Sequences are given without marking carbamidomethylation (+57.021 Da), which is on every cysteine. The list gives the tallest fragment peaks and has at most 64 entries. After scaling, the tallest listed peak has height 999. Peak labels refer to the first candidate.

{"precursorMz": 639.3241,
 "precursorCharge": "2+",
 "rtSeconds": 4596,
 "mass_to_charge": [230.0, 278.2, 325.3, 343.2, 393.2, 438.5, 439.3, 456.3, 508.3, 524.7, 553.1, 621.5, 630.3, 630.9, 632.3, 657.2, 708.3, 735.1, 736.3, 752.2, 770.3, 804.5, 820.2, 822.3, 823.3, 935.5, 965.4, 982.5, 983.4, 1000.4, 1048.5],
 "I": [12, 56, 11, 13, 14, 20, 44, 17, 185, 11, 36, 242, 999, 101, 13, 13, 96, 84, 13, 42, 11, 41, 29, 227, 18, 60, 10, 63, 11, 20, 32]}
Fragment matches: {"278.2": "y2", "393.2": "y3", "508.3": "y4", "708.3": "y6", "822.3": "y7", "935.5": "y8", "1048.5": "y9", "343.2": "b3", "1000.4": "b9", "439.3": "b4-NH3", "982.5": "b9-H2O", "630.3": "p-H2O(2+)", "823.3": "y7 13C"}
Proposed sequence: QTLINSIN(deam)DMK
Match confidence: 0.98
Mods: deamidation on N8
Calculated mass: 1276.6333 Da
Intensity explained: 72%
Bond coverage: 7 of 10
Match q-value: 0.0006
Taxon: Nephila pilipes

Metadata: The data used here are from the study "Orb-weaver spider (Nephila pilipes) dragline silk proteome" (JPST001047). This one is from Nephila pilipes. Peptides were generated by digestion with trypsin. Mass spectrometer: LTQ Orbitrap. Fragment masses are of low resolution, good to about 0.5 m/z.